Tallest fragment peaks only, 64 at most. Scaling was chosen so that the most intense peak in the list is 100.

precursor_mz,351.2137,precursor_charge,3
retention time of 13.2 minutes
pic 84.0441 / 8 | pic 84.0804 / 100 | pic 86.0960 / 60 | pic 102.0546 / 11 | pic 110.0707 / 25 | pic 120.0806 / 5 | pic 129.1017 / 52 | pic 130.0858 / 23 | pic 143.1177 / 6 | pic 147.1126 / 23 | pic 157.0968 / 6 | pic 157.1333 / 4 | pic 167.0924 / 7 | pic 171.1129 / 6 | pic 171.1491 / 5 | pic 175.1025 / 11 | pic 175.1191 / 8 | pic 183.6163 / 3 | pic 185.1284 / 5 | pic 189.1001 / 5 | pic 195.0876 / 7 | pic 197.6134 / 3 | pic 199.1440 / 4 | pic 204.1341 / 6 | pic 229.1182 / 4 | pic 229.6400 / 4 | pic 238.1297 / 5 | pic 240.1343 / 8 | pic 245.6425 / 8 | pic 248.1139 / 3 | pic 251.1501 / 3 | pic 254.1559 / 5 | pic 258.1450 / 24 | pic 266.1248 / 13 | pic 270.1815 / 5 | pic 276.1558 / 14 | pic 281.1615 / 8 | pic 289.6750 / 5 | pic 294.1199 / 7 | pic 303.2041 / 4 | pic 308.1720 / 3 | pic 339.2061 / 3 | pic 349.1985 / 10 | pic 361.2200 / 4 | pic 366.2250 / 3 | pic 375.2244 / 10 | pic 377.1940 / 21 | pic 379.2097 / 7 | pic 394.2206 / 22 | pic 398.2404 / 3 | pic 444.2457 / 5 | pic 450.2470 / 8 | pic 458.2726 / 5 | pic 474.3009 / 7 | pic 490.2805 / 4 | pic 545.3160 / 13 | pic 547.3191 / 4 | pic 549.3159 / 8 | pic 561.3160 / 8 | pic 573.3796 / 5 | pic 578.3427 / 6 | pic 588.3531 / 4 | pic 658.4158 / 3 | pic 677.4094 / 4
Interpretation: KAGHLAVVEK, 99%
PTMs: none; Error: +0.7 ppm; Explained intensity: 81%; Cleavages seen: 7 of 9; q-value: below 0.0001; From protein: Clathrin heavy chain (TGME49_290950, S8G8J0); Residues: 1479-1488; Species: Toxoplasma gondii; Neutral mass: 1050.619 Da; Residues whose order the peaks leave open: K1-G3
Fragment ions: 147.1126 [y(1) +K]; 276.1558 [y(2) +E]; 375.2244 [y(3) +V]; 658.4158 [y(6) +LAV]; 398.2404 [y(7) 2+ +H]; 394.2206 [b(4)]; 197.6134 [b(4) 2+]; 254.1559 [b(5) 2+ +L]; 578.3427 [b(6) +A]; 289.6750 [b(6) 2+]; 677.4094 [b(7) +V]; 339.2061 [b(7) 2+]; 129.1017 [y(1)-H2O]; 130.0858 [y(1)-NH3]; 258.1450 [y(2)-H2O]; 240.1343 [b(3)-NH3]; 120.0806 [b(3)-H2O 2+]; 377.1940 [b(4)-NH3]; 189.1001 [b(4)-NH3 2+]; 490.2805 [b(5)-NH3]; 245.6425 [b(5)-NH3 2+]; 561.3160 [b(6)-NH3]; 281.1615 [b(6)-NH3 2+]; 366.2250 [a(4)]; 143.1177 [int AV-CO]; 157.1333 [int LA-CO]; 167.0924 [int GH-CO]; 171.1129 [int AV]; 171.1491 [int VV-CO]; 185.1284 [int LA]; 195.0876 [int GH]; 199.1440 [int VV]; 229.1182 [int VE]; 251.1501 [int HL]; 266.1248 [int AGH]; 270.1815 [int AVV]; 308.1720 [int GHL]; 379.2097 [int AGHL]; 84.0441 [imm(E-H2O)]; 84.0804 [imm(K-NH3)]; 86.0960 [imm(L/I)]; 102.0546 [imm(E)]; 110.0707 [imm(H)]

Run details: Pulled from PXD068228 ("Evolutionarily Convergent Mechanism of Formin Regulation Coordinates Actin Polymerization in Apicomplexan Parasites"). Sample source (organism): Toxoplasma gondii ME49. Experimental condition: strain: ME49; extract: in-gel tryptic digest. The digestion used trypsin. Spectra were acquired on Orbitrap Eclipse.